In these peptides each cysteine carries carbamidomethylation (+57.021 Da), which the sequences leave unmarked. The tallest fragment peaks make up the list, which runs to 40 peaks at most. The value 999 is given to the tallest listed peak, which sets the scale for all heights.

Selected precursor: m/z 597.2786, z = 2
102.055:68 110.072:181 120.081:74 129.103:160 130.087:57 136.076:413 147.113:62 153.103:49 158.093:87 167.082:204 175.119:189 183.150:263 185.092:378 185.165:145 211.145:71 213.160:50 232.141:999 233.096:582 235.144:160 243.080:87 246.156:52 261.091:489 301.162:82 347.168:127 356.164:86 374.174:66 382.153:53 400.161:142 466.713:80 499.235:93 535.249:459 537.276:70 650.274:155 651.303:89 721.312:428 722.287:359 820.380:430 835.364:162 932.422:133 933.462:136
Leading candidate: EMIVADSTDGR [high, 99%]
Modified residues: none
Molecular formula: C47H80N14O20S
Monoisotopic mass: 1192.5394 Da
Precursor mass error: +2.7 ppm
Intensity explained: 58%
Cleavages seen: 8 of 10
Source protein: Pyruvate, phosphate dikinase (HMPREF9195_01459, A0AA87NQM2)
Measured neutral mass: 1192.543 Da
Matched peaks:
a1	102.055
y1-NH3	158.093
y1	175.119
internal IV-CO	185.165
internal IV	213.160
y2	232.141
a2	233.096
b2-H2O	243.080
b2	261.091
y3	347.168
b3-H2O	356.164
b3	374.174
y5	535.249
y6	650.274
y7	721.312
y8	820.380
y9	933.462

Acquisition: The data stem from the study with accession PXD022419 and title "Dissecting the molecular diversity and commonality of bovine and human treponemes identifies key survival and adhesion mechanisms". Sample details: material: cell pellet. Proteolytic enzyme: trypsin. Measurements were performed with Q Exactive as the instrument.